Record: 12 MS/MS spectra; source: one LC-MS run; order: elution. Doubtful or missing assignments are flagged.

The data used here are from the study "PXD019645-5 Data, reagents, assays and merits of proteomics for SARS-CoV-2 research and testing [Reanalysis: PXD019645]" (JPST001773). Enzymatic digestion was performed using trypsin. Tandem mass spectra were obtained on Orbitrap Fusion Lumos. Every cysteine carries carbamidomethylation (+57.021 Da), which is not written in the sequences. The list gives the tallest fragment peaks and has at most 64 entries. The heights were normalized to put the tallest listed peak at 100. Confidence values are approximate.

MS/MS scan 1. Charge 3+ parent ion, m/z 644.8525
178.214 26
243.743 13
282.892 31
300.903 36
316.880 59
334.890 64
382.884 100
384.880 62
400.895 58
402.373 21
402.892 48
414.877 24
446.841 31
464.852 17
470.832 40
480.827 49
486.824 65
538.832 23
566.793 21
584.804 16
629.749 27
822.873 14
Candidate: not identified

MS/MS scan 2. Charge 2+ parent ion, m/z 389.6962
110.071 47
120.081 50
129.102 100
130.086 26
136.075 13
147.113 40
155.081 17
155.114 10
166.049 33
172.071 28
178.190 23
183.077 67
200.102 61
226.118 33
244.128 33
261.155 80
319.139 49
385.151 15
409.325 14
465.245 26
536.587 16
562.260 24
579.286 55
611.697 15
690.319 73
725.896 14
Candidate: AQNGFNK
Confidence: 85%
Next best: anything else (15%)
Theoretical neutral mass: 777.3770 Da | Error: +1.1 ppm
Labelled peaks:
110.071 47 unassigned
120.081 50 imm. F
129.102 100 y1-H2O
130.086 26 y1-NH3
136.075 13 unassigned
147.113 40 y1
155.081 17 unassigned
155.114 10 unassigned
166.049 33 unassigned
172.071 28 int. NG
178.190 23 unassigned
183.077 67 b2-NH3
200.102 61 b2
226.118 33 unassigned
244.128 33 y2-NH3
261.155 80 y2
319.139 49 int. NGF
385.151 15 unassigned
409.325 14 unassigned
465.245 26 y4
536.587 16 unassigned
562.260 24 y5-NH3
579.286 55 y5
611.697 15 unassigned
690.319 73 y6-NH3
725.896 14 unassigned

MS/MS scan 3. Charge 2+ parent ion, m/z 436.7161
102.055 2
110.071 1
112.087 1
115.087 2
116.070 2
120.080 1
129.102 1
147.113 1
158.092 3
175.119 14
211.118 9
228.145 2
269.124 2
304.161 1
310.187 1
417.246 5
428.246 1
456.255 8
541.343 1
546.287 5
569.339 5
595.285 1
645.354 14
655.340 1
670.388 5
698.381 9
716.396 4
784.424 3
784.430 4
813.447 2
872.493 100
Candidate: no confident match

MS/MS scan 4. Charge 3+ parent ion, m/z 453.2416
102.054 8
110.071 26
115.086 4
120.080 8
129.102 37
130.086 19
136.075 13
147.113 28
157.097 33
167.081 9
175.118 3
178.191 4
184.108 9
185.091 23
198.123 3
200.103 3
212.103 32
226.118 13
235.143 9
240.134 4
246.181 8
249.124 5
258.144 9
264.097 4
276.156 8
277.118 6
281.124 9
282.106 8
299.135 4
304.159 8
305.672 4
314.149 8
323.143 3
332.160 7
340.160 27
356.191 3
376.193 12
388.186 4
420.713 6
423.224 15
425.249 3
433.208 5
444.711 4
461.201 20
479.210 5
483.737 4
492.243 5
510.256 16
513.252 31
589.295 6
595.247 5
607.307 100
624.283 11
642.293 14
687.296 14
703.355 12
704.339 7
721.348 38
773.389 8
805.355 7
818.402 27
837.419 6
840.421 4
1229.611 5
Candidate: KEFLHAQEEVK
Confidence: 95%
Theoretical neutral mass: 1356.7038 Da | Error: -0.6 ppm
Labelled peaks:
102.054 8 imm. E
110.071 26 imm. H
115.086 4 unassigned
120.080 8 imm. F
129.102 37 y1-H2O
130.086 19 y1-NH3
136.075 13 unassigned
147.113 28 y1
157.097 33 unassigned
167.081 9 unassigned
175.118 3 unassigned
178.191 4 unassigned
184.108 9 unassigned
185.091 23 unassigned
198.123 3 unassigned
200.103 3 unassigned
212.103 32 unassigned
226.118 13 unassigned
235.143 9 unassigned
240.134 4 b2-H2O
246.181 8 y2
249.124 5 unassigned
258.144 9 b2
264.097 4 unassigned
276.156 8 unassigned
277.118 6 unassigned
281.124 9 unassigned
282.106 8 unassigned
299.135 4 unassigned
304.159 8 unassigned
305.672 4 unassigned
314.149 8 unassigned
323.143 3 unassigned
332.160 7 unassigned
340.160 27 unassigned
356.191 3 unassigned
376.193 12 unassigned
388.186 4 b3-NH3
420.713 6 y7(2+)
423.224 15 unassigned
425.249 3 unassigned
433.208 5 unassigned
444.711 4 unassigned
461.201 20 unassigned
479.210 5 unassigned
483.737 4 b8-NH3(2+)
492.243 5 unassigned
510.256 16 unassigned
513.252 31 unassigned
589.295 6 unassigned
595.247 5 unassigned
607.307 100 unassigned
624.283 11 unassigned
642.293 14 unassigned
687.296 14 unassigned
703.355 12 y6
704.339 7 unassigned
721.348 38 unassigned
773.389 8 unassigned
805.355 7 unassigned
818.402 27 unassigned
837.419 6 b7-NH3
840.421 4 y7
1229.611 5 y10
Probable second peptide in the scan: NLPKSPNPSFEK/3 at m/z 453.24, with y2 = 276.156 | y3 = 423.224 | y4 = 510.256 | y5 = 607.307 | y6 = 721.348 | y7 = 818.402

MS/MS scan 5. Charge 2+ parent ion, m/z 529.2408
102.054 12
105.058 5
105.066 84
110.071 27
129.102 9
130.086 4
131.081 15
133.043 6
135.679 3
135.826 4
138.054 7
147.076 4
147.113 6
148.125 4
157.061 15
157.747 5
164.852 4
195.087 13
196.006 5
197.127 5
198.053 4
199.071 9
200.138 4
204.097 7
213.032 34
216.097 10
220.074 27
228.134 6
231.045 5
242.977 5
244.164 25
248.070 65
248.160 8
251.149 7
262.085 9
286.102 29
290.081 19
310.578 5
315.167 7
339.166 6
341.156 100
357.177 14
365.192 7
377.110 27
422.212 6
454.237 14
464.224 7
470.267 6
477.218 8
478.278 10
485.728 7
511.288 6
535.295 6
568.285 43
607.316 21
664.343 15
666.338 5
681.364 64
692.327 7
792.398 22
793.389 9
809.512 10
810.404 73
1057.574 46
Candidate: unidentified

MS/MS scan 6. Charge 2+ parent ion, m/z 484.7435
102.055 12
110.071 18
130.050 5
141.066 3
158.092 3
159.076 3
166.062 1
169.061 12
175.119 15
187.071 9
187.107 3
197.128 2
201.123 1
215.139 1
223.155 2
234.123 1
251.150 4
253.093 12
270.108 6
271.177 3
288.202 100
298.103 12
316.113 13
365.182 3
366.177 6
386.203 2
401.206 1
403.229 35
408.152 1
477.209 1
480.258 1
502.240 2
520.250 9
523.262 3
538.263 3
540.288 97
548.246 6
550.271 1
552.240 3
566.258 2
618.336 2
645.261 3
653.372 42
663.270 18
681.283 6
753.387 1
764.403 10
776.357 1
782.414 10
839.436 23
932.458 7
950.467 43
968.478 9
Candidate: unidentified

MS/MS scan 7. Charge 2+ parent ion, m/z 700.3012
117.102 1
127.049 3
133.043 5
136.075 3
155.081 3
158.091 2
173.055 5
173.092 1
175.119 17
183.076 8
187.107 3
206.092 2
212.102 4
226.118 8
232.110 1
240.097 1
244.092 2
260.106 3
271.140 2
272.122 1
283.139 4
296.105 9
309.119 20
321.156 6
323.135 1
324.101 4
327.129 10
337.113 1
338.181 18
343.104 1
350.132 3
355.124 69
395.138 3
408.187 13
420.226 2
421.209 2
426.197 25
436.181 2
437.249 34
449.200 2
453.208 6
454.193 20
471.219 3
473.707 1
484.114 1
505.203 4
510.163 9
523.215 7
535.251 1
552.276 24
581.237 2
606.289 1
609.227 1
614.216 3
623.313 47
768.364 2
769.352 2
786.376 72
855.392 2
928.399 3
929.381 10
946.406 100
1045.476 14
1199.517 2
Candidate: none found

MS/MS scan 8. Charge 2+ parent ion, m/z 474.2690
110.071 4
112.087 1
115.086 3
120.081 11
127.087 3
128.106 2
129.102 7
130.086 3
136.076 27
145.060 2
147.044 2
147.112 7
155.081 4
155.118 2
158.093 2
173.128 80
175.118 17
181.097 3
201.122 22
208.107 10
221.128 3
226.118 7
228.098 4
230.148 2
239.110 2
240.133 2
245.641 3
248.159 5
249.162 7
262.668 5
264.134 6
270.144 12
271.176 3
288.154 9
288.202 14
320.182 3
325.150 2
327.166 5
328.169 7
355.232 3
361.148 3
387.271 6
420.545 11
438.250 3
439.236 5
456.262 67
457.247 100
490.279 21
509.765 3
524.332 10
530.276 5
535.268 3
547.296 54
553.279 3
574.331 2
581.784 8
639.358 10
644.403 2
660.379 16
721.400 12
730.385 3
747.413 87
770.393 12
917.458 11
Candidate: SLSLGPAFR
Confidence: 85%
Next best: anything else (15%)
Theoretical neutral mass: 946.5236 Da | Error: -0.2 ppm
Labelled peaks:
110.071 4 unassigned
112.087 1 imm. R-NH3
115.086 3 unassigned
120.081 11 imm. F
127.087 3 int. GP-CO
128.106 2 unassigned
129.102 7 unassigned
130.086 3 unassigned
136.076 27 unassigned
145.060 2 unassigned
147.044 2 unassigned
147.112 7 unassigned
155.081 4 int. GP
155.118 2 unassigned
158.093 2 y1-NH3
173.128 80 a2
175.118 17 y1
181.097 3 unassigned
201.122 22 b2
208.107 10 unassigned
221.128 3 unassigned
226.118 7 int. GPA
228.098 4 unassigned
230.148 2 unassigned
239.110 2 unassigned
240.133 2 unassigned
245.641 3 y4(2+)
248.159 5 unassigned
249.162 7 unassigned
262.668 5 unassigned
264.134 6 unassigned
270.144 12 b3-H2O
271.176 3 unassigned
288.154 9 b3
288.202 14 unassigned
320.182 3 unassigned
325.150 2 unassigned
327.166 5 unassigned
328.169 7 unassigned
355.232 3 unassigned
361.148 3 unassigned
387.271 6 unassigned
420.545 11 unassigned
438.250 3 unassigned
439.236 5 unassigned
456.262 67 unassigned
457.247 100 unassigned
490.279 21 y4
509.765 3 unassigned
524.332 10 unassigned
530.276 5 unassigned
535.268 3 unassigned
547.296 54 y5
553.279 3 unassigned
574.331 2 unassigned
581.784 8 unassigned
639.358 10 unassigned
644.403 2 unassigned
660.379 16 y6
721.400 12 unassigned
730.385 3 y7-NH3
747.413 87 y7
770.393 12 unassigned
917.458 11 unassigned

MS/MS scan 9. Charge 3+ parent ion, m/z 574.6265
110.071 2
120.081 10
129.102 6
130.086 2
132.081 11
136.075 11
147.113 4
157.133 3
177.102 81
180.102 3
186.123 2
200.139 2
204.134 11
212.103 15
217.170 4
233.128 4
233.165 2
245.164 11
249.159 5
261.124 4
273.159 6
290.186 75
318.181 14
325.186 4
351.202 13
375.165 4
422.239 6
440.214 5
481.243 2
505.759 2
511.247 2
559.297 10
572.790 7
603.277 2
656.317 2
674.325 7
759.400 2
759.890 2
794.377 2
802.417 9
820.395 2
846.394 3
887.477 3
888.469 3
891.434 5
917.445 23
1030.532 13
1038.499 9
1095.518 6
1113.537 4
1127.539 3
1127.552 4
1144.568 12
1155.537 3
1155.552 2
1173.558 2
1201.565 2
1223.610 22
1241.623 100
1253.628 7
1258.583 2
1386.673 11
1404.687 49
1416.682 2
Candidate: not identified

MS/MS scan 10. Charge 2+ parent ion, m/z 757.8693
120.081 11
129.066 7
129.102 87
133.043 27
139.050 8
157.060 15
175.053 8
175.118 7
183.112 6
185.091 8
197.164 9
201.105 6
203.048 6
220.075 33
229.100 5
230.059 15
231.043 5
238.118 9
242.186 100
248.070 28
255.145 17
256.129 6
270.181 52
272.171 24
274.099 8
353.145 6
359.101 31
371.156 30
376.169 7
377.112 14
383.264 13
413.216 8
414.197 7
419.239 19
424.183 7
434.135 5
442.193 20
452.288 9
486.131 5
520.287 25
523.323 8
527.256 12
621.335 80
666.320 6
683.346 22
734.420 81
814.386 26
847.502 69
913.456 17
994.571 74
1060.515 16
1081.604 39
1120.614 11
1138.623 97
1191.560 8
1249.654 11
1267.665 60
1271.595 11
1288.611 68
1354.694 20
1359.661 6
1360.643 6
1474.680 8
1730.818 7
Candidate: unassigned

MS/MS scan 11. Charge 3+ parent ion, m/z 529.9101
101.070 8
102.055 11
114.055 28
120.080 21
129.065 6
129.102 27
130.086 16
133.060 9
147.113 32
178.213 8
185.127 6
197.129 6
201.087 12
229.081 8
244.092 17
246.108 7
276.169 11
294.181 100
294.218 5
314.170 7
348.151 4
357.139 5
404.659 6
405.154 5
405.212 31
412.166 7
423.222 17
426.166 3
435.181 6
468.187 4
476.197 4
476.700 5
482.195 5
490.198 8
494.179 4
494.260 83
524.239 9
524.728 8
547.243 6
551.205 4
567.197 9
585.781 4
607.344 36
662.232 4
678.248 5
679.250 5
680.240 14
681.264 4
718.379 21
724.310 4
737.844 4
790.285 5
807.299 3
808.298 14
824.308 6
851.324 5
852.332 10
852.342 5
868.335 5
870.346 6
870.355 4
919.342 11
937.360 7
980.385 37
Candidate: no peptide assigned

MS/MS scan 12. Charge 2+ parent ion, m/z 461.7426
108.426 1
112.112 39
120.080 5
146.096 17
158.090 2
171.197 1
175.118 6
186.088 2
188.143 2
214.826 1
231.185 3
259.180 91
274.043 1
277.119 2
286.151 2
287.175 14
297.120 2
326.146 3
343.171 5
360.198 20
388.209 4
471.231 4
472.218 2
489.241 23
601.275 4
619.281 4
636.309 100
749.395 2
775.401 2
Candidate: no peptide assigned